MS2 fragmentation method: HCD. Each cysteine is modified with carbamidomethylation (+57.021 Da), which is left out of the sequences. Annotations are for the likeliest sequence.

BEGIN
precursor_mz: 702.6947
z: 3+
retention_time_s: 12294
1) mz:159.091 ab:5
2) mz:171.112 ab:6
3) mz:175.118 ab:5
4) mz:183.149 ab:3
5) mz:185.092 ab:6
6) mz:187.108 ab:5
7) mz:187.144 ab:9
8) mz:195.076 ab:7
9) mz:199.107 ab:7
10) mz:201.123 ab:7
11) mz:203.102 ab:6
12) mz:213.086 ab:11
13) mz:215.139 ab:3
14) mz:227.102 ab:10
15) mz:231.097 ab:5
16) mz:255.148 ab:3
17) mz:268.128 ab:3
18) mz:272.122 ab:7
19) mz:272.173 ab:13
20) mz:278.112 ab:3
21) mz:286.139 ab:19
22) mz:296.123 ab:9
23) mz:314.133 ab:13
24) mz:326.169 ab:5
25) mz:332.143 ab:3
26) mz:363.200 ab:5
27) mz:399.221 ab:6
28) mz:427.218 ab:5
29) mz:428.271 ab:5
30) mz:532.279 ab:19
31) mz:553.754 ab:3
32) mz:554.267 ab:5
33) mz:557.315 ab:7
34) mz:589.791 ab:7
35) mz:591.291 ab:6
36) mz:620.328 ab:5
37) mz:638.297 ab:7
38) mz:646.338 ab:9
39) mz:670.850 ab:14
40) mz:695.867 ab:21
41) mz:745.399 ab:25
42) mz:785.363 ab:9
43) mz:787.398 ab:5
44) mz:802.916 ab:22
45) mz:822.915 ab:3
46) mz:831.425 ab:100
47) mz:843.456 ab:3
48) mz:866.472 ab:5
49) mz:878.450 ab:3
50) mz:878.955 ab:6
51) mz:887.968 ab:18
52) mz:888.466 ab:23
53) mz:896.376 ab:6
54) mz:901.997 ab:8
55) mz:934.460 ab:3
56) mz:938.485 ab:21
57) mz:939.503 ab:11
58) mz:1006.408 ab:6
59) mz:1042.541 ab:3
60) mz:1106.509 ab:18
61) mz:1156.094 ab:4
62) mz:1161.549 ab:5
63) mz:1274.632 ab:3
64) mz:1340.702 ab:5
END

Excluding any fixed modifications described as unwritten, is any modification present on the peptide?
No modification to report.

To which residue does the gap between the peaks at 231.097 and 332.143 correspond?
The peaks are 101.046 apart, matching threonine (T) with residue mass 101.048.

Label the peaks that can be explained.
175.118 is y1 +R | 272.173 is y2 +P | 428.271 is y3 +R | 557.315 is y4 +E | 787.398 is y6 +TE | 532.279 is y8++ +LY | 589.791 is y9++ +D | 646.338 is y10++ +I | 695.867 is y11++ +V | 745.399 is y12++ +V | 802.916 is y13++ +D | 831.425 is y14++ +G | 887.968 is y15++ +L | 938.485 is y16++ +T | 231.097 is b2 +ET | 332.143 is b3 +T | 255.148 is y2-NH3 | 1161.549 is y9-NH3 | 1274.632 is y10-NH3 | 822.915 is y14-NH3++ | 878.955 is y15-H2O++ | 213.086 is b2-H2O | 314.133 is b3-H2O | 427.218 is b4-H2O | 203.102 is a2 | 171.112 is LG internal | 187.144 is TL-CO internal | 215.139 is TL internal | 272.122 is GDV internal | 286.139 is LGD internal | 888.466 is y15++ 13C

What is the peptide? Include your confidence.
ETTLGDVVIDLYTEERPR 0.99

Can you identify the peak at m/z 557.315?
The m/z 557.315 peak is y4, meaning the last 4 residues (ERPR), charge 1+.

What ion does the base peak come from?
The annotation at m/z 831.425 is y14++, which stands for the last 14 residues (GDVVIDLYTEERPR), charge 2+.

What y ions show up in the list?
y1, y2, y3, y4, y6, y8, y9, y10, y11, y12, y13, y14, y15 and y16.